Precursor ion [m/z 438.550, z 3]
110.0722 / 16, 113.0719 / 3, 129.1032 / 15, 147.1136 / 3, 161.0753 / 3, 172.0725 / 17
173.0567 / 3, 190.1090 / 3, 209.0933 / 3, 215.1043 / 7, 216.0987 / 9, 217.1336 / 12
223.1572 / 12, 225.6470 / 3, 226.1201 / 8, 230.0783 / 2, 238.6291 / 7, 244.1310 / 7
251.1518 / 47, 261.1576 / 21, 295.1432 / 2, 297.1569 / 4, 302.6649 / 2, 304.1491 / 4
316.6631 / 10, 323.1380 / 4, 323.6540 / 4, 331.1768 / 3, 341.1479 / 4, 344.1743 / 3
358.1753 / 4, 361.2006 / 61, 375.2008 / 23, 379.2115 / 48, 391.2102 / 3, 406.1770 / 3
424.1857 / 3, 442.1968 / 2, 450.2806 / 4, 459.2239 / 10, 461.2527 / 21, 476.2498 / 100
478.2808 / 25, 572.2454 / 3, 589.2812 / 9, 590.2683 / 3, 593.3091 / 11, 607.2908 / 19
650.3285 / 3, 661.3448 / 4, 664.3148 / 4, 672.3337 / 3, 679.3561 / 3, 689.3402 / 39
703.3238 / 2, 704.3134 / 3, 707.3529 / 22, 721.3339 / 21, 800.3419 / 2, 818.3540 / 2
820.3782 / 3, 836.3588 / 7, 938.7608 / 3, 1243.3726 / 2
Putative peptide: HLQVDGGMTNNK
Estimated confidence: confident, 99%
Molecular formula: C53H88N18O19S
Calculated monoisotopic mass: 1312.6194 Da
Matched intensity: 86%
Cleavages seen: 10 of 11
Precursor neutral mass: 1312.628 Da
Peak annotations: imm. H (110.07), y1-H2O (129.10), y1 (147.11), internal DG (173.06), b3 2+ (190.11), internal VD (215.10), internal TN (216.10), a2 (223.16), internal DGG (230.08), y4 2+ (238.63), y2-NH3 (244.13), b2 (251.15), y2 (261.16), y5-H2O 2+ (295.14), b5 2+ (297.16), y5 2+ (304.15), b6-H2O 2+ (316.66), y6-H2O 2+ (323.65), y3-NH3 (358.18), b3-H2O (361.20), y3 (375.20), b3 (379.21), y4-NH3 (459.22), b4-NH3 (461.25), y4 (476.25), b4 (478.28), y5-H2O (589.28), y5-NH3 (590.27), b5 (593.31), y5 (607.29), b6 (650.33), y6 (664.31), a7 (679.36), b7-H2O (689.34), y7-H2O (703.32), y7-NH3 (704.31), b7 (707.35), y7 (721.33), y8-H2O (818.35), b8-H2O (820.38), y8 (836.36)

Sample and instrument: Taxonomy: Homo sapiens. Protease used: trypsin. Fragmentation = HCD.